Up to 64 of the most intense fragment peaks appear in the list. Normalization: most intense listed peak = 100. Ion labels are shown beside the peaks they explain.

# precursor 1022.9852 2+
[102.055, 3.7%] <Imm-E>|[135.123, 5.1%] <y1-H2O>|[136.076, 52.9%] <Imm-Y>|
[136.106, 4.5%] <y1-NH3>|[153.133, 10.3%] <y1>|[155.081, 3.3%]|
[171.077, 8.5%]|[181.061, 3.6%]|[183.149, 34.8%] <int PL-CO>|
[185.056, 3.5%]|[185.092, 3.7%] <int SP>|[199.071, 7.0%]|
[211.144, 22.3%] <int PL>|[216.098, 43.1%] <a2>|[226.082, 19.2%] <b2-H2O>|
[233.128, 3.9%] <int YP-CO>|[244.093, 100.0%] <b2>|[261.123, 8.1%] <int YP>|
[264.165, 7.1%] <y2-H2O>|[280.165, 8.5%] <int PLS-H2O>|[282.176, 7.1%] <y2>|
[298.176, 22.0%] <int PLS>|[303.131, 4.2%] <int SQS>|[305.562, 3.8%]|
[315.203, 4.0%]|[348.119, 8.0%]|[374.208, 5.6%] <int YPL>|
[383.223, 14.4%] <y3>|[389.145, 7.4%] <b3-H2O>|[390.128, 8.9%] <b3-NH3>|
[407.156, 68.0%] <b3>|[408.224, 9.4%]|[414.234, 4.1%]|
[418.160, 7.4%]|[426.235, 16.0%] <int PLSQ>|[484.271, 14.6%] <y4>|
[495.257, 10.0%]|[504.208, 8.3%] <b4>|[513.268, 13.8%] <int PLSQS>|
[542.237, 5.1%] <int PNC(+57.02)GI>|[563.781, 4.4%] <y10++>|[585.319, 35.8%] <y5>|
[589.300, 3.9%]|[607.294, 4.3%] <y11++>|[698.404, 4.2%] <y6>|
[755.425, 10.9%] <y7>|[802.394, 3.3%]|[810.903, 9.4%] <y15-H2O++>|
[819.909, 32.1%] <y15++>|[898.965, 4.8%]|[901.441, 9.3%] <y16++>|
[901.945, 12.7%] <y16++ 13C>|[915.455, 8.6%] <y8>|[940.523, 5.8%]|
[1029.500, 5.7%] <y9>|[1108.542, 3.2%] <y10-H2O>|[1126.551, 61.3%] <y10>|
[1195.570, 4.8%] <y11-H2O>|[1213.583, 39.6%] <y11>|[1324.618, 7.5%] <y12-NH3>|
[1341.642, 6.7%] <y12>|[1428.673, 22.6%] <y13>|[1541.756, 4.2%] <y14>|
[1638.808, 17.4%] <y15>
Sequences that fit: {"NEYPLSQSPNC(+57.02)GITTTEK(+6.02)": "almost certain"}
Chemical formula: C79[13C]6H135N23O33S
Monoisotopic mass: 2043.9515 Da
Error: +2.1 ppm
Matched intensity: 90%
Backbone bonds with an ion: 16 of 17
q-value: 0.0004
From protein: Titin (Ttn, A2ASS6)
Organism: Mus musculus
Measured neutral mass: 2043.956 Da
Stretches of unproven order: N1-E2

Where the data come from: Sample organism: Mus musculus. The sample: treatment: pulsed SILAC heavy lysine diet. Digestion of the proteins employed trypsin. The data were collected using HCD fragmentation.